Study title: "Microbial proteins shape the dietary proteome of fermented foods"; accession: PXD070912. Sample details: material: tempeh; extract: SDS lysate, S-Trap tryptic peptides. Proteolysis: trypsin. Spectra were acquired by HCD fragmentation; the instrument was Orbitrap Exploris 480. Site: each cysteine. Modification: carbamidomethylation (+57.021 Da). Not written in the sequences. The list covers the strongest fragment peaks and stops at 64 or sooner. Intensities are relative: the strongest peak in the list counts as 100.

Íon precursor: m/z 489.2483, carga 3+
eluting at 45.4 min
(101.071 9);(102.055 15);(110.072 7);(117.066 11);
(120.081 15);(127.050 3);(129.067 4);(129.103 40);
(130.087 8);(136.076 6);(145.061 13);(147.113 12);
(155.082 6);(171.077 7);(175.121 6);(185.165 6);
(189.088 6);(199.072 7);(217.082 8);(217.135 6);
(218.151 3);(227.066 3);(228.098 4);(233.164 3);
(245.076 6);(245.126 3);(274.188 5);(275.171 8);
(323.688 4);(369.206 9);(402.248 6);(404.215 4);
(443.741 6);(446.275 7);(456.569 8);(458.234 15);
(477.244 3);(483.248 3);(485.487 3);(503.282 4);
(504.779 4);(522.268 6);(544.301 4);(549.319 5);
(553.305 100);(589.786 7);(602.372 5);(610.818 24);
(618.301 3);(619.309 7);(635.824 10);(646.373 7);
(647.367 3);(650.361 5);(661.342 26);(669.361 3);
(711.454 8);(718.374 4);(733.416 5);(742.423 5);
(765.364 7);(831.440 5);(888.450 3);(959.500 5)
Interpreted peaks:
101.071	int(GA-CO)
102.055	Imm-E
117.066	a2+
120.081	Imm-F
127.050	b2-H2O+
129.067	int(GA)
129.103	y1-H2O+
130.087	y1-NH3+
145.061	b2+
147.113	y1+
171.077	int(ST-H2O)
189.088	int(ST)
199.072	int(TD-H2O)
217.082	int(TD)
218.151	y2+
228.098	b3-H2O+
275.171	y3+
404.215	y4+
483.248	prec-H2O+++
503.282	y5+
504.779	y9++
544.301	y10-H2O++
553.305	y10++
610.818	y11++
661.342	y12++
Peptide: GSTDPTRTFVEGAK (confidence 0.99)
Molecular formula: C62H100N18O23
Monoisotopic mass: 1464.7209 Da
Precursor error: +1.5 ppm
Cleavages seen: 9 of 13
Observed mass: 1464.723 Da
Order taken from the database: G1-S2, T6-F9